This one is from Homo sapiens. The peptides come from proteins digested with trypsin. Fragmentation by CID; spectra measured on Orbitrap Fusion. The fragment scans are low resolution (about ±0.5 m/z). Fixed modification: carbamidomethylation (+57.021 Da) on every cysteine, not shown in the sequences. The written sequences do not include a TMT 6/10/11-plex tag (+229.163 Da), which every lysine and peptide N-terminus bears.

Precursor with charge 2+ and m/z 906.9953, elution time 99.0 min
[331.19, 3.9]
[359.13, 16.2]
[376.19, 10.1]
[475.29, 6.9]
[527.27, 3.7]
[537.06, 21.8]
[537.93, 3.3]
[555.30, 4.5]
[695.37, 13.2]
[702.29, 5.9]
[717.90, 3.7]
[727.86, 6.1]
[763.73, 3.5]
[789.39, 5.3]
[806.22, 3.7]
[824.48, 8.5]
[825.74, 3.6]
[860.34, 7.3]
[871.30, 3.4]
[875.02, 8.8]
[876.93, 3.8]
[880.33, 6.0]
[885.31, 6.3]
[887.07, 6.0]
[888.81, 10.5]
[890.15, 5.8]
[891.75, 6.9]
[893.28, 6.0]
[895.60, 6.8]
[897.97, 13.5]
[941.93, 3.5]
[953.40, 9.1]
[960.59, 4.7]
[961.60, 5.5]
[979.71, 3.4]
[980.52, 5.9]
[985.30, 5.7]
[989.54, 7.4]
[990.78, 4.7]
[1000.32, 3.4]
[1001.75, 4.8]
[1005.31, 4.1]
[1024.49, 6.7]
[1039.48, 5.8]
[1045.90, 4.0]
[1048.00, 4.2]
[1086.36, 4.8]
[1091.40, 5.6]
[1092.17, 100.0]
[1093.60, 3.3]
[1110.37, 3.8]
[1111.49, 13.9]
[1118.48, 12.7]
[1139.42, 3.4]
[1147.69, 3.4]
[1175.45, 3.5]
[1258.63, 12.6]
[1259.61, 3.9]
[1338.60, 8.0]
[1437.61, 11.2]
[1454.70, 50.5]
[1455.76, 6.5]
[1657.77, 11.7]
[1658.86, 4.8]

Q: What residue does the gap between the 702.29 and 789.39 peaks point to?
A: Peak-to-peak difference 87.10; matches serine (S), residue mass 87.03.

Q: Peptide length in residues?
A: It has 12 residues.

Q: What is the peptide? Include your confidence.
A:
- EPVFSAEEGYVK	0.99

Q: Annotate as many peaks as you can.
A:
| m/z | ion |
|---|---|
| 1454.70 | y11 |
| 359.13 | b1 |
| 1111.49 | y8 |
| 897.97 | precursor-H2O 2+ |
| 695.37 | y4 |
| 1118.48 | b8 |
| 1258.63 | y9 |
| 1437.61 | b11 |
| 376.19 | y1 |
| 953.40 | y6 |
| 824.48 | y5 |
| 1338.60 | b10 |
| 989.54 | b7 |
| 860.34 | b6 |
| 475.29 | y2 |
| 1024.49 | y7 |
| 1455.76 | y11 iso1 |
| 727.86 | y11 2+ |
| 702.29 | b4 |
| 789.39 | b5 |
| 555.30 | b3 |
| 331.19 | a1 |
| 1259.61 | y9 iso1 |
| 527.27 | a3 |
| 1175.45 | b9 |
| 1093.60 | y8-H2O |

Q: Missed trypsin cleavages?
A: None were missed.

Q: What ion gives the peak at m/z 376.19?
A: m/z 376.19 is labelled y1, which refers to the last residue (K), charge 1+.